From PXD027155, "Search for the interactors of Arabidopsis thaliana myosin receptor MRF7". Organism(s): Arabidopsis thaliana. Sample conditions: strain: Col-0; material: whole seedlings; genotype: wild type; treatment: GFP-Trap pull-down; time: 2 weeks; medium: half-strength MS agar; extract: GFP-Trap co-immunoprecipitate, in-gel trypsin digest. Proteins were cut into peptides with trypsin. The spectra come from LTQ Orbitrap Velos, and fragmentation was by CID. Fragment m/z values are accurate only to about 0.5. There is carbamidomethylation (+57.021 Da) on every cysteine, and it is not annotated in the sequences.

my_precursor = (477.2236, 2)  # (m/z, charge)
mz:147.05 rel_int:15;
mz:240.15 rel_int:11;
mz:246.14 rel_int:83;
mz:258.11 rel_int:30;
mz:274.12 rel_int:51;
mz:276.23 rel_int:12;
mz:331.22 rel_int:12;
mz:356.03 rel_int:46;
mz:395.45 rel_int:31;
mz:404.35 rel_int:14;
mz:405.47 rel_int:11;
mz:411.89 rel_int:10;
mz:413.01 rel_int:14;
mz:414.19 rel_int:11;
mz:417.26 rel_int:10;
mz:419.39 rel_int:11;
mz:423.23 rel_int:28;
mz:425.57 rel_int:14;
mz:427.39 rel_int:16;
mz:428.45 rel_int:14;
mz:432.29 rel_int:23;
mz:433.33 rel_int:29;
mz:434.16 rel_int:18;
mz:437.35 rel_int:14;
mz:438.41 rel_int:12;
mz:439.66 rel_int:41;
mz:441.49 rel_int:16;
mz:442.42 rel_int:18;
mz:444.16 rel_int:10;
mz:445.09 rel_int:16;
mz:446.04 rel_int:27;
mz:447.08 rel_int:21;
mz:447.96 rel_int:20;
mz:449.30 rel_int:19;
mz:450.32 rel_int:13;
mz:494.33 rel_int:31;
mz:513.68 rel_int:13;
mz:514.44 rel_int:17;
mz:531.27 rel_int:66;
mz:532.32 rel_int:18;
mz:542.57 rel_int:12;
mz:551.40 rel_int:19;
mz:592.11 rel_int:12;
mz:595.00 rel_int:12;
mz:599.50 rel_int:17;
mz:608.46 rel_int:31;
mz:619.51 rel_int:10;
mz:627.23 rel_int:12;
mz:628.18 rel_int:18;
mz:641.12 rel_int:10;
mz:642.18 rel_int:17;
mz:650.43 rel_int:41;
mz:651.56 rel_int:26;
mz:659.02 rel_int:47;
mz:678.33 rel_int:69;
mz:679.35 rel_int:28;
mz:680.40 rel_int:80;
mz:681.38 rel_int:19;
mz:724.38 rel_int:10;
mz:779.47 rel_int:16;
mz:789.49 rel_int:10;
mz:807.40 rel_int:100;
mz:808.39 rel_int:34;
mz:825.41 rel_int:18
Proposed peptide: SSTM[+15.9949]PASTR
Reliability: strong
Next best: none
PTMs: oxidation on M4; Chemical formula: C36H64N12O16S; Precursor error: +4.5 ppm; Intensity explained: 19%; Bond coverage: 2 of 8; Precursor neutral mass: 952.433 Da; Residues whose order the peaks leave open: S1-T3, P5-R9
Assignments:
147.05	a2
258.11	b3-18
276.23	y2 or b3
417.26	y4-17
423.23	b4
531.27	y5
532.32	y5 13C
678.33	y6
679.35	y6 13C
779.47	y7 or b8